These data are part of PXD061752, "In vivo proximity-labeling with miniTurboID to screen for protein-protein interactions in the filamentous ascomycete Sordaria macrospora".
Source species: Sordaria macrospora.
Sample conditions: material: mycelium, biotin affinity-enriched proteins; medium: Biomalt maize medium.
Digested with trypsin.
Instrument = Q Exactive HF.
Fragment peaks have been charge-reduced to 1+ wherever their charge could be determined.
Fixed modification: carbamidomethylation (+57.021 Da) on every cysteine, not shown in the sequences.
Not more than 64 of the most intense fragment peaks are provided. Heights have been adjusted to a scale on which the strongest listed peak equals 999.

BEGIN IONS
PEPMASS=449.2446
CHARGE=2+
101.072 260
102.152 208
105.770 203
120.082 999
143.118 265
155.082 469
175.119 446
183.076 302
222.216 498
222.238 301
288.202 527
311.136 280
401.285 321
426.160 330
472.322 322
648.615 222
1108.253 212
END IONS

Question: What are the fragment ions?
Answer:
- 101.072: Q immonium
- 155.082: a(2)
- 175.119: y(1)
- 183.076: b(2)
- 288.202: y(2)
- 311.136: b(3)
- 401.285: y(3)
- 426.160: b(4)
- 472.322: y(4)

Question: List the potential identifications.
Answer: [-17.0265]-QAQDAIIR
Certainty: secure, 99%
Other possibilities: none found

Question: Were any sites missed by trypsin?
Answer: It has none.

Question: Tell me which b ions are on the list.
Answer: b2, b3 and b4.

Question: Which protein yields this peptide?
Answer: NADH-ubiquinone oxidoreductase 12 kDa subunit (SMACR_02825, A0A8S8ZXR0), residues 33 to 40.

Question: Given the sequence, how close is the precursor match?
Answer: From the calculated m/z, 449.2431, an error of +3.4 ppm follows.